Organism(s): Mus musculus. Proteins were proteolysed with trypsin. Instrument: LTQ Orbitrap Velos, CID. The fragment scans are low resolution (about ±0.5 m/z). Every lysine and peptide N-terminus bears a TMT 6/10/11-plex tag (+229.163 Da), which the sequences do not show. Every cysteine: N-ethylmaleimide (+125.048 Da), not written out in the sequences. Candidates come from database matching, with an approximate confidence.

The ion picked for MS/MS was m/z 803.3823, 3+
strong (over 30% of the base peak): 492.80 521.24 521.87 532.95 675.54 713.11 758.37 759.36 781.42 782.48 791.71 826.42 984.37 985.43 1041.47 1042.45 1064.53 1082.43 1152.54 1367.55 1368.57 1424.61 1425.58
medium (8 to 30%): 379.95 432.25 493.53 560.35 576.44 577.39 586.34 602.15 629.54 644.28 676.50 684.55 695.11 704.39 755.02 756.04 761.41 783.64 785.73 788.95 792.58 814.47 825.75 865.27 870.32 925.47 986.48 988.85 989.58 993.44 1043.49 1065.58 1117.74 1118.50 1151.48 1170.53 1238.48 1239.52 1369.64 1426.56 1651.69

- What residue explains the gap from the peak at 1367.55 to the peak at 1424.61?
  The two peaks differ by 57.06; this matches glycine (G), residue mass 57.02.

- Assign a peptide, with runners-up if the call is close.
  PYSGFPDASSEGPEPTQGEAR (0.99)

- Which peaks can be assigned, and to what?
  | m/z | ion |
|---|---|
| 432.25 | y4 |
| 560.35 | y5 |
| 758.37 | y7 |
| 379.95 | y7(2+) |
| 984.37 | y9 |
| 492.80 | y9(2+) |
| 521.24 | y10(2+) |
| 1170.53 | y11 |
| 629.54 | y12(2+) |
| 814.47 | y16(2+) |
| 781.42 | b5 |
| 993.44 | b7 |
| 1064.53 | b8 |
| 1151.48 | b9 |
| 1238.48 | b10 |
| 1367.55 | b11 |
| 684.55 | b11(2+) |
| 1424.61 | b12 |
| 713.11 | b12(2+) |
| 761.41 | b13(2+) |
| 825.75 | b14(2+) |
| 988.85 | b17(2+) |
| 1082.43 | b19(2+) |
| 1117.74 | b20(2+) |
| 644.28 | y6-17 |
| 870.32 | y8-17 |
| 1239.52 | y12-18 |
| 675.54 | b11-18(2+) |
| 1041.47 | y10 or y20(2+) |
| 759.36 | y7 isotope |
| 782.48 | b5 isotope |
| 985.43 | y9 isotope |
| 1065.58 | b8 isotope |
| 1368.57 | b11 isotope |

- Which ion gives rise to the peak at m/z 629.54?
  m/z 629.54 is y12(2+): the last 12 residues (SEGPEPTQGEAR), charge 2+.